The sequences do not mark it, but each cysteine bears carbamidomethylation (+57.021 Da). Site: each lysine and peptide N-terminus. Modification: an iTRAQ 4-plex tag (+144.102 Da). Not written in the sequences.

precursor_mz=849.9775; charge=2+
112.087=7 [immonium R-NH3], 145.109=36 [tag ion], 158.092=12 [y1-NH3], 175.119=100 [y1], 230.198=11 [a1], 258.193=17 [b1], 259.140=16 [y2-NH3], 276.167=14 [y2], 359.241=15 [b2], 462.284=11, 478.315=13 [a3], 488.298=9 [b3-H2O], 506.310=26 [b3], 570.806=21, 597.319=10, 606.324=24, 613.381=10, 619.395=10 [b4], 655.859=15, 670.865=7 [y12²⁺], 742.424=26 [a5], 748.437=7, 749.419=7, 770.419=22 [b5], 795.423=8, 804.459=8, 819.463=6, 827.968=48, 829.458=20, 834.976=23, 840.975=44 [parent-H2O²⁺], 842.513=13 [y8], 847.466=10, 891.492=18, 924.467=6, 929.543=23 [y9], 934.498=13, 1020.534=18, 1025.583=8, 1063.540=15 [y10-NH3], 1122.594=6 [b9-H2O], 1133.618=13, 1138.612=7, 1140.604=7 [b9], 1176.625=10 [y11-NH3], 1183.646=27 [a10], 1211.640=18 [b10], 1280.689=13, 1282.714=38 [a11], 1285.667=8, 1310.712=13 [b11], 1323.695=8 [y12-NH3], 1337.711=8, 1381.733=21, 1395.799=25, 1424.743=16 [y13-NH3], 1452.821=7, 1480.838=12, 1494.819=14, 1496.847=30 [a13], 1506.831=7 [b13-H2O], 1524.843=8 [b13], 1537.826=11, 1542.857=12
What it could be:
1. ITFIESPVSAVITR with a sodium ion in place of a proton (+21.982 Da) (unlocalised)	0.90
Neutral mass: 1697.940 Da

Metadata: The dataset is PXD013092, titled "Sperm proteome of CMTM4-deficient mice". In terms of species, the sample is from Mus musculus. Sample details: material: sperm; itraq mix: Cmtm4 knockout and wild type. Enzymatic digestion was performed using trypsin. Acquisition instrument: Q Exactive.